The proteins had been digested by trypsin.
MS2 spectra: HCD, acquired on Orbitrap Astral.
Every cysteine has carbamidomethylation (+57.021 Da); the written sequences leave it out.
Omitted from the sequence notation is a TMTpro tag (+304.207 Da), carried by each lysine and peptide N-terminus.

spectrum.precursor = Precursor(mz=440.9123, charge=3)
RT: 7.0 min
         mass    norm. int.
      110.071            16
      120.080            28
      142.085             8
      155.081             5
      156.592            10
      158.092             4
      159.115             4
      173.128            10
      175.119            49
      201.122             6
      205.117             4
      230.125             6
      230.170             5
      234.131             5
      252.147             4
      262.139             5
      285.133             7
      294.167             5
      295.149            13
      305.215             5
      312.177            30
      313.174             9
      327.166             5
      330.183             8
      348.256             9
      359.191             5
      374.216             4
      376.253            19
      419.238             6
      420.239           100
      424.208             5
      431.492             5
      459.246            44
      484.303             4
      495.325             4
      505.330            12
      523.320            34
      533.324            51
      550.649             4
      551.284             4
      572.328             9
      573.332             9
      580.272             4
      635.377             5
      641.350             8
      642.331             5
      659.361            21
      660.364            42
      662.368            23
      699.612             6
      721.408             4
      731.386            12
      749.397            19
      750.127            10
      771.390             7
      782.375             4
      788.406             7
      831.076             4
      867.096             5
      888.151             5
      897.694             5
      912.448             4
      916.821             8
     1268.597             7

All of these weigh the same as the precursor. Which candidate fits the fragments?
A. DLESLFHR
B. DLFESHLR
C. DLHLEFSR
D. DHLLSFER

Pick A, DLESLFHR. For the b and y ions, the match counts are 13 for A, 4 for B, 5 for C and 2 for D.

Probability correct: 0.99
Peak annotations:
175.119,y1 +R
312.177,y2 +H
156.592,y2^2
459.246,y3 +F
230.125,y3^2
572.328,y4 +L
659.361,y5 +S
330.183,y5^2
788.406,y6 +E
420.239,b1 +D
533.324,b2 +L
662.368,b3 +E
749.397,b4 +S
158.092,y1-NH3
294.167,y2-H2O
295.149,y2-NH3
641.350,y5-H2O
642.331,y5-NH3
731.386,b4-H2O
505.330,a2
173.128,internal SL-CO
201.122,internal SL
285.133,internal FH
110.071,imm. H
120.080,imm. F
305.215,cleaved tag